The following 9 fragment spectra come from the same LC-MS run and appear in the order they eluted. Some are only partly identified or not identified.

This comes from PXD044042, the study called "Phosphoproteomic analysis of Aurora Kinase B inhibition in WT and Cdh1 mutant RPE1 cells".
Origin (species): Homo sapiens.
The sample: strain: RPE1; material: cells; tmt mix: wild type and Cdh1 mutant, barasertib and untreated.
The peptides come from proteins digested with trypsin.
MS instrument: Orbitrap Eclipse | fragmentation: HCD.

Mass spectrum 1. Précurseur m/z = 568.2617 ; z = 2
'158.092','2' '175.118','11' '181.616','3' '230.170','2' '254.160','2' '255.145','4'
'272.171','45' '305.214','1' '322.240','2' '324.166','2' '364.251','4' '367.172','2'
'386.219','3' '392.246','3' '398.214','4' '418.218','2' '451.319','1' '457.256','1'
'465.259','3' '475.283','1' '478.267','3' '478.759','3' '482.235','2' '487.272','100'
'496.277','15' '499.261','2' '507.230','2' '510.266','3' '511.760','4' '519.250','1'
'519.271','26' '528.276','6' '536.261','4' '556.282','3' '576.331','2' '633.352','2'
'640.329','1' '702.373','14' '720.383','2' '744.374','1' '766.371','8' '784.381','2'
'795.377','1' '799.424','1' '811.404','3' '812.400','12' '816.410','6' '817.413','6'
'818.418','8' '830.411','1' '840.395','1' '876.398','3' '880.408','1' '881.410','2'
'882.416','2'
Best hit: [TMTpro]-SM[Oxidation]TGS[Phospho]PR (prob. 99%)
Modifications: a TMTpro tag on the N-terminus, oxidation on M2 and phosphorylation on S5 | Observed mass: 1134.509 Da | Order not shown by the fragments: M2-T3, G4-S5
Peak identities:
* 272.171 = y2
* 519.271 = p-H3PO4^2
* 175.118 = y1
* 766.371 = b5-H3PO4
* 255.145 = y2-NH3
* 364.251 = a1
* 536.261 = p-CH4SO^2
* 398.214 = y4-H3PO4
* 392.246 = b1
* 576.331 = b3-CH4SO
* 254.160 = y2-H2O
* 633.352 = b4-CH4SO
* 158.092 = y1-NH3
* 499.261 = y5-H3PO4
* 305.214 = whole tag
* 640.329 = b3
* 475.283 = b2-CH4SO

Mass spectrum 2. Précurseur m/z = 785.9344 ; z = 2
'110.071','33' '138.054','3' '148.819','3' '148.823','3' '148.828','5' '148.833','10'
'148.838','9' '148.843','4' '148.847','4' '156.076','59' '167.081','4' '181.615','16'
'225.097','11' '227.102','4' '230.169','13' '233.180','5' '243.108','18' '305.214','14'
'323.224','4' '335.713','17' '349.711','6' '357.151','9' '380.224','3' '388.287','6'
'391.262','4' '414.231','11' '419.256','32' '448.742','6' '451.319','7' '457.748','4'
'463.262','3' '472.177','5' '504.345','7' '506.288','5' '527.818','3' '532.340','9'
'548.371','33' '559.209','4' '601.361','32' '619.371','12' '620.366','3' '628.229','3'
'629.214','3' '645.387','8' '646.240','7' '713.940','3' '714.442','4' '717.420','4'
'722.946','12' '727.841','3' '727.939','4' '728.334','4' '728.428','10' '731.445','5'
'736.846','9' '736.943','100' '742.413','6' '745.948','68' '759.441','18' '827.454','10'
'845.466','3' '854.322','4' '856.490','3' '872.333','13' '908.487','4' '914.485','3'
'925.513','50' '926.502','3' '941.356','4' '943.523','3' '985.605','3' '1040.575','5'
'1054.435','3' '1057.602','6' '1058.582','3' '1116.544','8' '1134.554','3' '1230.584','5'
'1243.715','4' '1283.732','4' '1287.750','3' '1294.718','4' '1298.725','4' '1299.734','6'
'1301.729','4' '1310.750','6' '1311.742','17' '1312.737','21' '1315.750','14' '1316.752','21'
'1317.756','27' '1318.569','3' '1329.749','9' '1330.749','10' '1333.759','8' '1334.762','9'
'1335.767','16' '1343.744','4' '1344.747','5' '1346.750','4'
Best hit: [TMTpro]-NSPRPS[Phospho]PK[TMTpro] (prob. 99%)
Modifications: a TMTpro tag on the N-terminus, phosphorylation on S6 and a TMTpro tag on K8 | Observed mass: 1569.854 Da | Order not shown by the fragments: P3-R4
Peak identities:
* 736.943 = p-H3PO4^2
* 925.513 = b6-H3PO4
* 548.371 = y2
* 419.256 = b1
* 759.441 = b4
* 305.214 = whole tag
* 451.319 = y1
* 742.413 = b4-NH3
* 506.288 = b2
* 731.445 = a4
* 714.442 = y4-H3PO4
* 391.262 = a1
* 380.224 = b4^2
* 463.262 = b6-H3PO4^2
* 527.818 = y7-H3PO4^2
* 856.490 = b5

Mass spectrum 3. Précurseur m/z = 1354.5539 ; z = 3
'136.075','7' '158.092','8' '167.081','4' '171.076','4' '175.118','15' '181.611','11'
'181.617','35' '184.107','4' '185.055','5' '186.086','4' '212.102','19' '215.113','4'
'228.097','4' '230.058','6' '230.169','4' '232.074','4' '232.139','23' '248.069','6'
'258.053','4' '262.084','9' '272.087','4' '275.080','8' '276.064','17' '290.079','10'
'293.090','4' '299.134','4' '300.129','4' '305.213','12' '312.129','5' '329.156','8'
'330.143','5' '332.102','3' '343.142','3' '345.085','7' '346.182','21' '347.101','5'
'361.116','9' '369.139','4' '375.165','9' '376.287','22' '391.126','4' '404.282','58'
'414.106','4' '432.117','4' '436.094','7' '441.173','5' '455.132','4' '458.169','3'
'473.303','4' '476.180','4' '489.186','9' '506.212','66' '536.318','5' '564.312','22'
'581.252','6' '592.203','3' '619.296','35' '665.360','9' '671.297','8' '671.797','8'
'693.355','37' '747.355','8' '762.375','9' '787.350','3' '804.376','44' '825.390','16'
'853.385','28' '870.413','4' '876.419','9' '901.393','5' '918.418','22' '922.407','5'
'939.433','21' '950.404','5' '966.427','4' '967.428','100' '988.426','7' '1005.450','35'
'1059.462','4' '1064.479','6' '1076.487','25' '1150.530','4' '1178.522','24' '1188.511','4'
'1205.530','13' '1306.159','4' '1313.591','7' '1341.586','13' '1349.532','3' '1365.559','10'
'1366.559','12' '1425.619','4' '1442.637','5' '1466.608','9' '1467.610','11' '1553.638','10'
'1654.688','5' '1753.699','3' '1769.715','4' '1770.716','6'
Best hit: [TMTpro]-VC[Carbamidomethyl]EC[Carbamidomethyl]NPNYTGSAC[Carbamidomethyl]DC[Carbamidomethyl]SLDTSTC[Carbamidomethyl]EASNGQIC[Carbamidomethyl]NGR (prob. 99%)
Modifications: a TMTpro tag on the N-terminus, carbamidomethylation on C2, carbamidomethylation on C4, carbamidomethylation on C13, carbamidomethylation on C15, carbamidomethylation on C22 and carbamidomethylation on C30 | Observed mass: 4060.640 Da | Order not shown by the fragments: G10-L17
Peak identities:
* 967.428 = b5
* 506.212 = y4
* 404.282 = b1
* 804.376 = y7
* 693.355 = b3
* 619.296 = y5
* 1005.450 = y9
* 853.385 = b4
* 1076.487 = y10
* 1178.522 = b7
* 232.139 = y2
* 564.312 = b2
* 918.418 = y8
* 376.287 = a1
* 346.182 = y3
* 939.433 = a5
* 212.102 = int NP
* 276.064 = int C[Carbamidomethyl]D
* 825.390 = a4
* 175.118 = y1
* 1205.530 = y11
* 1341.586 = b8
* 1366.559 = y12 13C
* 305.213 = whole tag
* 1467.610 = y13 13C
* 1365.559 = y12
* 1553.638 = y14
* 290.079 = int C[Carbamidomethyl]E
* 375.165 = int PNY
* 489.186 = y4-NH3
* 1466.608 = y13
* 262.084 = int TC[Carbamidomethyl]
* 665.360 = a3
* 361.116 = int C[Carbamidomethyl]EA
* 329.156 = y3-NH3
* 158.092 = y1-NH3
* 747.355 = y6
* 275.080 = int C[Carbamidomethyl]N
* 1313.591 = a8
* 988.426 = y9-NH3
* 136.075 = immonium Y
* 436.094 = int C[Carbamidomethyl]DC[Carbamidomethyl]
* 1064.479 = b6
* 1770.716 = y16 13C
* 230.058 = int C[Carbamidomethyl]S-H2O
* 248.069 = int C[Carbamidomethyl]S
* 330.143 = int ASNG
* 950.404 = b5-NH3
* 1654.688 = y15
* 1442.637 = b9
* 901.393 = y8-NH3
* 536.318 = a2
* 347.101 = int AC[Carbamidomethyl]D
* 476.180 = int DC[Carbamidomethyl]SL
* 1059.462 = y10-NH3
* 1769.715 = y16
* 1150.530 = a7
* 1188.511 = y11-NH3
* 186.086 = int GQ
* 1425.619 = b9-NH3
* 232.074 = int AC[Carbamidomethyl]
* 300.129 = int NGQ
* 184.107 = int NP-CO
* 215.113 = y2-NH3
* 391.126 = int TC[Carbamidomethyl]E
* 332.102 = int C[Carbamidomethyl]NG
* 787.350 = y7-NH3

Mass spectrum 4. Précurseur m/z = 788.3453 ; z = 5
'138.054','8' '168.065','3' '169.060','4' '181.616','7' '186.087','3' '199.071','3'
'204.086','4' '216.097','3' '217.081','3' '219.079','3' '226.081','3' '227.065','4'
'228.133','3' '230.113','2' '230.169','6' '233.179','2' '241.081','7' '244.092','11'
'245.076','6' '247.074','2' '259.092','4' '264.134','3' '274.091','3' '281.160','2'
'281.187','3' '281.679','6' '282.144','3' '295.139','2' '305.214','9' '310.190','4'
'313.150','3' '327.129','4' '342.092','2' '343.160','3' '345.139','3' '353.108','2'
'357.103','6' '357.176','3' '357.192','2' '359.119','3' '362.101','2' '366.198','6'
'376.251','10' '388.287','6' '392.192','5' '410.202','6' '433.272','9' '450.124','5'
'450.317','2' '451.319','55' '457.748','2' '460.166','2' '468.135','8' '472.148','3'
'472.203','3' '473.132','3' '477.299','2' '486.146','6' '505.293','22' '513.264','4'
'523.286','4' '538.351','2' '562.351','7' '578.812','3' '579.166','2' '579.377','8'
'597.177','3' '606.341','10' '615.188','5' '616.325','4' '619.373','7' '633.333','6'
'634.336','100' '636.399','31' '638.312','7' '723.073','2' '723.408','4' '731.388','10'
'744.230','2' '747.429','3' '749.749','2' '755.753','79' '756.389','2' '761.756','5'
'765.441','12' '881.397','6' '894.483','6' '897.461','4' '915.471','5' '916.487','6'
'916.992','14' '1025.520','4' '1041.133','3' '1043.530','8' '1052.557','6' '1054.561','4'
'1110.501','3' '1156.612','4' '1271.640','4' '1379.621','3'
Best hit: [TMTpro]-AEEPPSQLDQDTQVQDMDEGS[Phospho]DDEEEGQK[TMTpro] (prob. 80%); or [TMTpro]-AEEPPSQLDQDT[Phospho]QVQDMDEGSDDEEEGQK[TMTpro] (prob. 20%)
These differ only in where the modification sits.
Observed mass: 3936.690 Da
Peak identities (top candidate):
* 634.336 = b3
* 451.319 = y1
* 636.399 = y3
* 505.293 = b2
* 765.441 = y4
* 244.092 = int DQ
* 606.341 = a3
* 731.388 = b4
* 376.251 = b1
* 305.214 = whole tag
* 579.377 = y2
* 1043.530 = b7
* 562.351 = y2-NH3
* 638.312 = int PPSQLD
* 619.373 = y3-NH3
* 241.081 = int EE-H2O
* 410.202 = int PPSQ
* 281.679 = y2-NH3^2
* 245.076 = int DE
* 894.483 = y5
* 915.471 = b6
* 227.065 = int DE-H2O
* 897.461 = b6-H2O
* 1156.612 = b8
* 327.129 = int QDT-H2O
* 1271.640 = b9
* 616.325 = b3-H2O
* 523.286 = int PPSQL
* 1025.520 = b7-H2O
* 310.190 = y3-NH3^2
* 259.092 = int EE
* 747.429 = y4-H2O
* 217.081 = int DT
* 186.087 = int GQ
* 343.160 = int VQD
* 228.133 = int QV
* 313.150 = int PSQ
* 216.097 = int SQ
* 199.071 = int DT-H2O
* 282.144 = int PPS
* 359.119 = int DQD
* 357.176 = int QLD
* 1379.621 = y10-H3PO4
* 472.203 = int LDQD
* 219.079 = int DM-CO
* 264.134 = int PPS-H2O
* 345.139 = int QDT
* 230.113 = int TQ
* 295.139 = int PSQ-H2O
* 247.074 = int DM
* 477.299 = a2
* 362.101 = int DMD
* 460.166 = int DQDT

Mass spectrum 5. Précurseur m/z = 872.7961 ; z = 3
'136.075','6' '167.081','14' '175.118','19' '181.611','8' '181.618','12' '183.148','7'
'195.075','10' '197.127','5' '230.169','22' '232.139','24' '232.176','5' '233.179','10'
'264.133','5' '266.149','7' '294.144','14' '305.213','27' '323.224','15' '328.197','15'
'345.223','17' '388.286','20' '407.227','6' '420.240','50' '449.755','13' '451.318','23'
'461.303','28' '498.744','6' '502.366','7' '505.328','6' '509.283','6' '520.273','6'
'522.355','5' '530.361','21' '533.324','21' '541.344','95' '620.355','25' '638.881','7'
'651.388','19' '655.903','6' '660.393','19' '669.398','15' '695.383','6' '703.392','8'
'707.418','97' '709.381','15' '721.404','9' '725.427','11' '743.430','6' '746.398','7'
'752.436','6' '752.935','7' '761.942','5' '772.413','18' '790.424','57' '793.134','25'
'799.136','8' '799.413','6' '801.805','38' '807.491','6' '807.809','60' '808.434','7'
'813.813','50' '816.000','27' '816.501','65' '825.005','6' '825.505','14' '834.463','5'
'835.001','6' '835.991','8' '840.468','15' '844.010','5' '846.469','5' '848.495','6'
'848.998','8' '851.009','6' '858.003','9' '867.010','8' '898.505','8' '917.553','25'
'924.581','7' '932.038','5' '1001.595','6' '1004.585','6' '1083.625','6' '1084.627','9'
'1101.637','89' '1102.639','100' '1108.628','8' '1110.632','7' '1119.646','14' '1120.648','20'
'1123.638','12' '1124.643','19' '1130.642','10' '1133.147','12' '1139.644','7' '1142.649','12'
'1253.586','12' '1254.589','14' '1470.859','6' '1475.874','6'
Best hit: [TMTpro]-DLSTS[Phospho]PK[TMTpro]PSPIPS[Phospho]PVLGR (prob. 98%)
Modifications: a TMTpro tag on the N-terminus, phosphorylation on S5, a TMTpro tag on K7 and phosphorylation on S13 | Observed mass: 2615.366 Da | Order not shown by the fragments: S5-K7, P8-S13, P14-V15
Peak identities:
* 1102.639 = y11-H3PO4 13C
* 707.418 = y7-H3PO4
* 541.344 = y5
* 1101.637 = y11-H3PO4
* 790.424 = b5-H3PO4
* 420.240 = b1
* 816.000 = y13-H3PO4^2
* 305.213 = whole tag
* 620.355 = b3
* 917.553 = y9-H3PO4
* 232.139 = y2
* 533.324 = b2
* 660.393 = b7-H3PO4^2
* 175.118 = y1
* 345.223 = y3
* 709.381 = b7^2
* 328.197 = y3-NH3
* 721.404 = b4
* 703.392 = b4-H2O
* 752.935 = b9-H3PO4^2 13C
* 924.581 = int PK[TMTpro]PSPI
* 1004.585 = y10-H3PO4
* 752.436 = b9-H3PO4^2
* 505.328 = a2

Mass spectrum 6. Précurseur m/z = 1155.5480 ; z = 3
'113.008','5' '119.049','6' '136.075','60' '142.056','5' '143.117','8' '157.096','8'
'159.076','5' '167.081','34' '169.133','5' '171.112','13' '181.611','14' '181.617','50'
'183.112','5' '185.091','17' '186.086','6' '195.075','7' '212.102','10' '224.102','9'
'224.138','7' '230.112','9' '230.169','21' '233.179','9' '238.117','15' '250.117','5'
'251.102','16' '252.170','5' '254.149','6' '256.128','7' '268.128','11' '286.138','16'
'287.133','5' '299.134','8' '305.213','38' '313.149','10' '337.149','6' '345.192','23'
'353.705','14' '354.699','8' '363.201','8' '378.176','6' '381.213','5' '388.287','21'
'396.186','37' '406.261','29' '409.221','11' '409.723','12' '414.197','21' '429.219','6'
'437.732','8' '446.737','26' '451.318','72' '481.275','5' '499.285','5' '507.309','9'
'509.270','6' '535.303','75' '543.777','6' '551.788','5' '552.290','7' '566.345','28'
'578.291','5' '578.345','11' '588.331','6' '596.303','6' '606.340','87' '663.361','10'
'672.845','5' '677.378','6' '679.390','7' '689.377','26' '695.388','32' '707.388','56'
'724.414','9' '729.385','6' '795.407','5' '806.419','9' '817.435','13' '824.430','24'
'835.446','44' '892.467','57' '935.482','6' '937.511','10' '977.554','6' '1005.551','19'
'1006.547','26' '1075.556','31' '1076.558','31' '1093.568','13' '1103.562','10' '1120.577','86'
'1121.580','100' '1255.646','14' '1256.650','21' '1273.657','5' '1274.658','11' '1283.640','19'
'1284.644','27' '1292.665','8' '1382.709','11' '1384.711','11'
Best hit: [TMTpro]-TEATQGLDYVPSAGTIS[Phospho]PTSS[Phospho]LEEDK[TMTpro] (prob. 55%); or [TMTpro]-TEATQGLDYVPSAGTIS[Phospho]PTS[Phospho]SLEEDK[TMTpro] (prob. 10%); or [TMTpro]-TEATQGLDYVPS[Phospho]AGTISPTSS[Phospho]LEEDK[TMTpro] (prob. 10%); or [TMTpro]-TEATQGLDYVPSAGTISPT[Phospho]SS[Phospho]LEEDK[TMTpro] (prob. 10%); or none of these (prob. 15%)
These differ only in where the modification sits.
Observed mass: 3463.622 Da
Peak identities (top candidate):
* 1121.580 = b8 13C
* 606.340 = b3
* 1120.577 = b8
* 535.303 = b2
* 451.318 = y1
* 136.075 = immonium Y
* 892.467 = b6
* 707.388 = b4
* 835.446 = b5
* 305.213 = whole tag
* 167.081 = int PS-H2O
* 695.388 = y3
* 406.261 = b1
* 566.345 = y2
* 1284.644 = b9 13C
* 689.377 = b4-H2O
* 824.430 = y4
* 1256.650 = a9 13C
* 414.197 = int QGLD
* 1283.640 = b9
* 1005.551 = b7
* 185.091 = int PS
* 286.138 = int GLD
* 238.117 = int PSA-H2O
* 1255.646 = a9
* 817.435 = b5-H2O
* 171.112 = int GL
* 1093.568 = y7-H3PO4
* 1382.709 = b10
* 578.345 = a3
* 212.102 = int TQ-H2O
* 313.149 = int PSAG
* 937.511 = y5
* 806.419 = y4-H2O
* 230.112 = int TQ
* 507.309 = a2
* 157.096 = int PS-CO
* 143.117 = int GL-CO
* 256.128 = int PSA
* 679.390 = a4
* 186.086 = int QG
* 588.331 = b3-H2O
* 977.554 = a7
* 677.378 = y3-H2O
* 287.133 = int TQG
* 159.076 = int SA

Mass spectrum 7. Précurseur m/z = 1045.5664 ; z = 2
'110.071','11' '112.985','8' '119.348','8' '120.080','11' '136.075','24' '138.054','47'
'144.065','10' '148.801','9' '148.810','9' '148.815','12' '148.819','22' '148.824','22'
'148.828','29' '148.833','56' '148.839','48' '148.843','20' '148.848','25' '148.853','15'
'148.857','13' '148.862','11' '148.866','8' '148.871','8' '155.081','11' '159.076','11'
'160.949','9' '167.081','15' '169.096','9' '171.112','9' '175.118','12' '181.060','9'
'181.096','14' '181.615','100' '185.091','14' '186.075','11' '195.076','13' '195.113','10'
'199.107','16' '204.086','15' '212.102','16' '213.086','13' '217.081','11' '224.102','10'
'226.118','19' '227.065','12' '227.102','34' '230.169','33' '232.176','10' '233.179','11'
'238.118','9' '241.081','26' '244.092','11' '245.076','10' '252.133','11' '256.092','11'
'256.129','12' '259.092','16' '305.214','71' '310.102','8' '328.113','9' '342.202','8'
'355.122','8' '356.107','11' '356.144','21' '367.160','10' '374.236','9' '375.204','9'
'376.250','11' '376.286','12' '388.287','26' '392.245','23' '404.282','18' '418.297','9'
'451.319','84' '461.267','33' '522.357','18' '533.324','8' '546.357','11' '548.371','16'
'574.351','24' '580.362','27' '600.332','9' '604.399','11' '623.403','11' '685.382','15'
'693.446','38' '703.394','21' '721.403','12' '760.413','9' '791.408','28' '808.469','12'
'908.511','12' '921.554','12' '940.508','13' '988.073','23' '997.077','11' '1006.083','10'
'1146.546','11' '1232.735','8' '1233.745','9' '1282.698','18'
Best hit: [TMTpro]-SS[Phospho]LEGPTILDIEK[TMTpro] (prob. 90%); or [TMTpro]-S[Phospho]SLEGPTILDIEK[TMTpro] (prob. 5%)
These differ only in where the modification sits.
Modifications: a TMTpro tag on the N-terminus, phosphorylation on S2 and a TMTpro tag on K13 | Observed mass: 2089.118 Da | Order not shown by the fragments: S2-G5, P6-I8
Peak identities (top candidate):
* 451.319 = y1
* 305.214 = whole tag
* 693.446 = y3
* 461.267 = b2-H3PO4
* 580.362 = y2
* 574.351 = b3-H3PO4
* 392.245 = b1
* 703.394 = b4-H3PO4
* 808.469 = y4
* 921.554 = y5
* 760.413 = b5-H3PO4
* 1233.745 = y8 13C
* 1232.735 = y8

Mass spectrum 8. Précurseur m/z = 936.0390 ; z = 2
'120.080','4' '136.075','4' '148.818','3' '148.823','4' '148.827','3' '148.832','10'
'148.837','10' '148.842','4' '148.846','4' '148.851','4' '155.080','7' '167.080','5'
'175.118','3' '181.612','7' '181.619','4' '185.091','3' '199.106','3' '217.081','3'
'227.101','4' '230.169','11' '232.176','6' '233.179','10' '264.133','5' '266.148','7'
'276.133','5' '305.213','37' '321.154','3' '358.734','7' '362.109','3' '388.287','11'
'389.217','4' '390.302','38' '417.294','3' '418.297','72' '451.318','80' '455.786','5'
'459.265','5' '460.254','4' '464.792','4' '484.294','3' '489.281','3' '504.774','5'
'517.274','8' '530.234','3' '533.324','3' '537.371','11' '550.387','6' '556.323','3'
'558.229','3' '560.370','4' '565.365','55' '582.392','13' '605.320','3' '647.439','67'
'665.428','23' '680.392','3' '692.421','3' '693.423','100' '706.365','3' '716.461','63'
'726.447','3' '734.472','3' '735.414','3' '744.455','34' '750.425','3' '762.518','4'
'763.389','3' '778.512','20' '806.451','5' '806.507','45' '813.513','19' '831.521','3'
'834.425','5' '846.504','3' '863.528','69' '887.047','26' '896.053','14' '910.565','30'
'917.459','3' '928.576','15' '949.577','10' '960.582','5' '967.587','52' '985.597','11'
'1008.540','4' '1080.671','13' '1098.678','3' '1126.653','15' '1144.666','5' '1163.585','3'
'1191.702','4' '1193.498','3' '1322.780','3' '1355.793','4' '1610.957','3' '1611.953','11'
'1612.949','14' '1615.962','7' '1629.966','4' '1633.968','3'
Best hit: [TMTpro]-LFQLGPPS[Phospho]PVK[TMTpro] (prob. 99%)
Modifications: a TMTpro tag on the N-terminus, phosphorylation on S8 and a TMTpro tag on K11 | Observed mass: 1870.063 Da | Order not shown by the fragments: P7-S8
Peak identities:
* 693.423 = b3
* 451.318 = y1
* 418.297 = b1
* 863.528 = b5
* 647.439 = y3
* 716.461 = y4-H3PO4
* 565.365 = b2
* 967.587 = y7-H3PO4
* 806.507 = b4
* 390.302 = a1
* 305.213 = whole tag
* 910.565 = y6-H3PO4
* 887.047 = p-H3PO4^2
* 665.428 = a3
* 778.512 = a4
* 813.513 = y5-H3PO4
* 1126.653 = b8-H3PO4
* 1080.671 = y8-H3PO4
* 537.371 = a2
* 155.080 = int GP
* 550.387 = y2
* 455.786 = y6-H3PO4^2
* 276.133 = int FQ
* 960.582 = b6
* 504.774 = y6^2
* 389.217 = int FQL
* 1008.540 = y6
* 120.080 = immonium F
* 1355.793 = y10-H3PO4
* 362.109 = int PPS[Phospho]
* 484.294 = y7-H3PO4^2
* 558.229 = int PPS[Phospho]PV
* 846.504 = b5-NH3
* 1322.780 = b10-H3PO4

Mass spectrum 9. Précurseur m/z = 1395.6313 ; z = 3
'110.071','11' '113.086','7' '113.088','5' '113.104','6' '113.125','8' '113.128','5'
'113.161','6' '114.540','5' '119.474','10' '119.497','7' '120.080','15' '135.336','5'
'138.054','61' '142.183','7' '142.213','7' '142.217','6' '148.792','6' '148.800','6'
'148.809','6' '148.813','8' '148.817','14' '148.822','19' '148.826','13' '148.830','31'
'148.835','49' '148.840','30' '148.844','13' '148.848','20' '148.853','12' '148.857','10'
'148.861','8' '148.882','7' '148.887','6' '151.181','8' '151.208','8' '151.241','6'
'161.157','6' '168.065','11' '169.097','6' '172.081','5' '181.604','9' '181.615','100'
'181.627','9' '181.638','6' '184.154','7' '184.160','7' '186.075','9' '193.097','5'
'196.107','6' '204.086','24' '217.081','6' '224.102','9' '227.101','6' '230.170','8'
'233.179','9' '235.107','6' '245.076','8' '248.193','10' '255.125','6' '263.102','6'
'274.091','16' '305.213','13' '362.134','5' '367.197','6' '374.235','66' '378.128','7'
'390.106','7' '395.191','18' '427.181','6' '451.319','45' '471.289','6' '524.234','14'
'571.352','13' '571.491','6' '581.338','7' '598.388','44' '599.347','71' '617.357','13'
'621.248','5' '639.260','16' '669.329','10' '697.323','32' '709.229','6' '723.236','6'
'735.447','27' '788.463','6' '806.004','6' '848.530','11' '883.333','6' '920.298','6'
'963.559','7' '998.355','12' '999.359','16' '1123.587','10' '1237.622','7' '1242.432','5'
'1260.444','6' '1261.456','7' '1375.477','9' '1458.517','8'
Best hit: [TMTpro]-S[Phospho]PQPPAEEDEDDFDDTLVAIDTYNC[Carbamidomethyl]DLHFK[TMTpro] (prob. 90%)
Modifications: a TMTpro tag on the N-terminus, phosphorylation on S1, carbamidomethylation on C25 and a TMTpro tag on K30 | Observed mass: 4183.872 Da | Order not shown by the fragments: S1-Q3, P4-Y23
Peak identities:
* 599.347 = b3-H3PO4
* 451.319 = y1
* 598.388 = y2
* 697.323 = b3
* 735.447 = y3
* 395.191 = int PPAE
* 639.260 = int PPAEED
* 120.080 = immonium F
* 524.234 = int PPAEE
* 305.213 = whole tag
* 110.071 = immonium H
* 848.530 = y4
* 1123.587 = y6
* 669.329 = a3
* 1237.622 = y7
* 390.106 = int NC[Carbamidomethyl]D
* 963.559 = y5
* 378.128 = int DDF
* 427.181 = int PAEE
* 471.289 = b2-H3PO4